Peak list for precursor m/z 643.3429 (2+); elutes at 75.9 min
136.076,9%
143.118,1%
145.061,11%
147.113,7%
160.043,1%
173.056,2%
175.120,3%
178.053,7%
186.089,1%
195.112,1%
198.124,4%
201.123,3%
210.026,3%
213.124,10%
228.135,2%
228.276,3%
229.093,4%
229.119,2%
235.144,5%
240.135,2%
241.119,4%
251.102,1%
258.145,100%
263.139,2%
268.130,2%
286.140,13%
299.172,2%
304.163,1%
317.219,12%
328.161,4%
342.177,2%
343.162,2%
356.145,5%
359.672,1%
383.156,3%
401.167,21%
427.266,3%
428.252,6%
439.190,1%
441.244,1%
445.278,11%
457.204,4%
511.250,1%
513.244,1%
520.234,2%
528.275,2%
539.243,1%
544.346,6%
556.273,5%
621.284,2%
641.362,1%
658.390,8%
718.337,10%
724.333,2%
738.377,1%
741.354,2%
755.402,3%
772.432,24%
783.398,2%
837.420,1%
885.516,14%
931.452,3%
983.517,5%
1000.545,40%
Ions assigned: {"a_1+": 145.06, "y_1+": 147.11, "b_1+": 173.06, "int QG": 186.09, "int LD-CO": 201.12, "int IN": 228.14, "int NN": 229.09, "int LD": 229.12, "a_2+": 258.15, "b_2-H2O+": 268.13, "b_2+": 286.14, "int QGL": 299.17, "y_3+": 317.22, "int NNV": 328.16, "int INN": 342.18, "int DIN": 343.16, "b_3-H2O+": 383.16, "b_3+": 401.17, "y_4-H2O+": 427.27, "y_4-NH3+": 428.25, "int INNV": 441.24, "y_4+": 445.28, "int DINN": 457.20, "y_5+": 544.35, "y_6-NH3+": 641.36, "y_6+": 658.39, "b_6-H2O+": 724.33, "y_7-NH3+": 755.40, "y_7+": 772.43, "y_8+": 885.52, "y_9-NH3+": 983.52, "y_9+": 1000.55}
Plausible peptides:
- [Carbamidomethyl]-DLDINNVQGLK | possible, 60%
- D[Carbamidomethyl]LDINNVQGLK | unlikely, 25%
Same sequence; the site is what is uncertain.
Measured neutral mass: 1284.671 Da

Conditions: Organism: Temnothorax nylanderi. The proteins were cleaved with trypsin. Mass spectrometer Q Exactive HF, fragmentation HCD.